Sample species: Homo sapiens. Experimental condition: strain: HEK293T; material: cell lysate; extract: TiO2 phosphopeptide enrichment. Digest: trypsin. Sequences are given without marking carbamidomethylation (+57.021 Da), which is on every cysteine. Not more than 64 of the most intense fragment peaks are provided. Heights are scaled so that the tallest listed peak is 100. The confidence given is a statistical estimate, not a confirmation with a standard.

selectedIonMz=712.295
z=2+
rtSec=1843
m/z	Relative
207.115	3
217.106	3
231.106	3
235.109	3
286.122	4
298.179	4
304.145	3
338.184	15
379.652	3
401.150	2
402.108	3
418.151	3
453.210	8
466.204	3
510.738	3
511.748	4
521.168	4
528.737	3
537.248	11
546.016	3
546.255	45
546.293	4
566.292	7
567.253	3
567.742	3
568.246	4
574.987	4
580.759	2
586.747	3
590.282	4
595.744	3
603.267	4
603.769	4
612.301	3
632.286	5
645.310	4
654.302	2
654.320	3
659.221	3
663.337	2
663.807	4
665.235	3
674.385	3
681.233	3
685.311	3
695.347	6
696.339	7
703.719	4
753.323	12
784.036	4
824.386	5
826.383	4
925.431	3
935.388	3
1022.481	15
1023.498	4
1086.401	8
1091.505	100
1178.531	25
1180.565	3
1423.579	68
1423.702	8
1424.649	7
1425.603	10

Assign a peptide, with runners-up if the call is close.
FSS(ph)PTEELDYR
Assignment confidence: almost certain
Close rivals: none in contention

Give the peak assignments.
1091.505 is y9-H3PO4, 1423.579 is p, 546.255 is y9-H3PO4 2+, 1178.531 is y10-H3PO4, 338.184 is y2, 1022.481 is y8, 453.210 is y3, 1086.401 is b9, 566.292 is y4, 695.347 is y5, 824.386 is y6, 511.748 is y8 2+, 207.115 is a2, 925.431 is y7, 235.109 is b2, 402.108 is b3, 685.311 is internal PTEELD

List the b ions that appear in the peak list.
b2, b3 and b9.

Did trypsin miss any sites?
No missed sites.